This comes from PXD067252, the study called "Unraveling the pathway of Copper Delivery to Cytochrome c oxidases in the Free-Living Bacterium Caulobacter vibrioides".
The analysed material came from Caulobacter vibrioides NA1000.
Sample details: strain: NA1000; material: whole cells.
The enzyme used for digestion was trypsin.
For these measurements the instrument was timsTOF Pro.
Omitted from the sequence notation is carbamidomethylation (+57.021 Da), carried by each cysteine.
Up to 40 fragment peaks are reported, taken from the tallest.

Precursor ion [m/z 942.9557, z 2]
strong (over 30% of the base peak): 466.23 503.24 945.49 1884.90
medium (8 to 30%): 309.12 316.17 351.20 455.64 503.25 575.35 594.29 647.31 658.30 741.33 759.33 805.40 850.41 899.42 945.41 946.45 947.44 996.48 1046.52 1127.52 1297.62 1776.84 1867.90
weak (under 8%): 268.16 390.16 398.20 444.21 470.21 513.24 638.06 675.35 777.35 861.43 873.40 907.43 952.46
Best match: TSSNLSGELGVVM(+15.99)GADFGK
Match probability: 0.99
Competing matches: none in contention
Share of listed intensity explained: 48%
From protein: Autotransporter protein (CCNA_00290, A0A0H3C5K7)
Location: 982-1000
Stretches of unproven order: T1-S3, S6-G7, E8-L9, G14-A15, F17-K19
Assignments:
  351.20 y3
  390.16 b4
  466.23 y4
  503.24 b5
  594.29 y6
  647.31 b7
  741.33 y7
  805.40 y16(2+)
  946.45 b10
  947.44 b10 13C
  996.48 y10
  1884.90 precursor